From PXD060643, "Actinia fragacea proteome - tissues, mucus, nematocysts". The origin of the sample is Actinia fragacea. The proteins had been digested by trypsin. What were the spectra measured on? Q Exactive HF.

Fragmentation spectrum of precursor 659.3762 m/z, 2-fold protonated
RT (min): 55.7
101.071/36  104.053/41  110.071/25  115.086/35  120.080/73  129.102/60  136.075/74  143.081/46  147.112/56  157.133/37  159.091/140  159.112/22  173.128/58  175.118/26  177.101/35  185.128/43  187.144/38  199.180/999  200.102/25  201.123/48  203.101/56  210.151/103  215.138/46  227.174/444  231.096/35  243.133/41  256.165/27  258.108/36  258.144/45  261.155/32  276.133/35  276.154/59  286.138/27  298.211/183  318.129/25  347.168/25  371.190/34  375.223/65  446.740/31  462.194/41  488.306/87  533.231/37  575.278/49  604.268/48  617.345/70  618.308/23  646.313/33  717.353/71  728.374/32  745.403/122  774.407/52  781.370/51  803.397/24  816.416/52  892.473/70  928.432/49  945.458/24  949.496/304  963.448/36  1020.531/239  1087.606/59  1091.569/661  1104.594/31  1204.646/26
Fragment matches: 147.112 y1 +K, 276.154 y2 +E, 375.223 y3 +V, 488.306 y4 +L, 617.345 y5 +E, 745.403 y6 +Q, 892.473 y7 +F, 446.740 y7^2, 949.496 y8 +G, 1020.531 y9 +A, 1091.569 y10 +A, 1204.646 y11 +I, 227.174 b2 +LI, 298.211 b3 +A, 129.102 y1-H2O, 258.144 y2-H2O, 728.374 y6-NH3, 199.180 a2, 115.086 int AA-CO, 143.081 int AA, 157.133 int IA-CO, 185.128 int IA, 200.102 int AAG, 215.138 int EL-CO, 243.133 int EL, 256.165 int IAA, 258.108 int QE, 276.133 int FQ, 347.168 int AAGF, 371.190 int QEL, 462.194 int GFQE, 101.071 Q immonium, 120.080 F immonium
Ranking:
#1 LIAAGFQELVEK | 0.99
Chemical formula: C61H100N14O18 | Monoisotopic mass: 1316.7340 Da | Precursor mass error: +2.9 ppm | Share of listed intensity explained: 74% | Backbone bonds with an ion: 11 of 11 | Protein: Aspartyl aminopeptidase (LOC116295452, A0A6P8HRV8) | Residues: 39-50 | Measured neutral mass: 1316.738 Da | Residues whose order the peaks leave open: none